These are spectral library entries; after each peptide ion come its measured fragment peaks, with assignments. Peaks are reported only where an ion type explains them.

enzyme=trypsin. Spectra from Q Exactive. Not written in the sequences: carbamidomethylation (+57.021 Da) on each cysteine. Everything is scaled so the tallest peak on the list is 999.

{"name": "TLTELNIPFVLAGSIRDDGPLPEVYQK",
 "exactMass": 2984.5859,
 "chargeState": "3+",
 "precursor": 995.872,
 "mz_values": [101.071,120.081,129.102,136.076,147.113,187.144,200.139,203.103,213.087,215.140,217.133,227.103,228.134,231.098,245.128,257.161,258.145,275.172,292.129,298.176,316.188,326.172,339.165,357.175,427.219,438.236,445.227,457.277,458.224,528.314,537.301,540.307,654.345,672.356,763.401,785.434,1030.548,1092.581,1157.630,1438.766,1439.759,1744.866,1857.937,2201.160],
 "intensity_values": [28,63,32,89,28,476,89,29,36,282,86,105,118,188,191,87,127,61,32,102,76,148,29,42,111,187,85,43,97,44,90,54,34,38,238,30,72,28,26,148,149,64,42,999],
 "ion": ["immonium Q","immonium F","y1-H2O","immonium Y","y1","a2","int LN-CO","int TE-CO","int TE-H2O","b2","int PF-CO","int PE","int LN","int TE","int PF","y2-H2O","y2-NH3","y2","int YQ","b3-H2O","b3","int PEV","int ELN-H2O","int ELN","b4-H2O","y3","b4","int IPFV","int TELN","int PFVLA","y4","b5-H2O","b6-H2O","b6","y6","b7","y9","y20-NH3²⁺","y21²⁺","b14-H2O","b14-NH3","y16","y17","y20"]}
How sure: 0.99

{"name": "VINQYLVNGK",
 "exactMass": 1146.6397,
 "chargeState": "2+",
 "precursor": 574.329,
 "mz_values": [101.071,129.103,130.086,136.076,147.113,185.165,200.139,204.135,213.160,214.118,228.134,243.109,264.134,277.155,292.131,301.151,318.178,327.203,400.220,405.213,406.173,417.246,513.304,519.260,530.330,618.327,693.393,804.419,918.473,935.489],
 "intensity_values": [21,144,62,132,102,999,53,228,195,25,72,409,28,123,24,226,479,43,67,40,393,275,28,128,285,26,231,42,46,288],
 "ion": ["immonium Q","y1-H2O","y1-NH3","immonium Y","y1","a2","int IN-CO","y2","b2","int VN","int IN","int NQ","int QY-CO","int YL","int QY","y3-NH3","y3","b3","y4-NH3","int QYL","int NQY","y4","y5-NH3","int INQY","y5","b5","y6","y7-NH3","y8-NH3","y8"]}
How sure: 0.99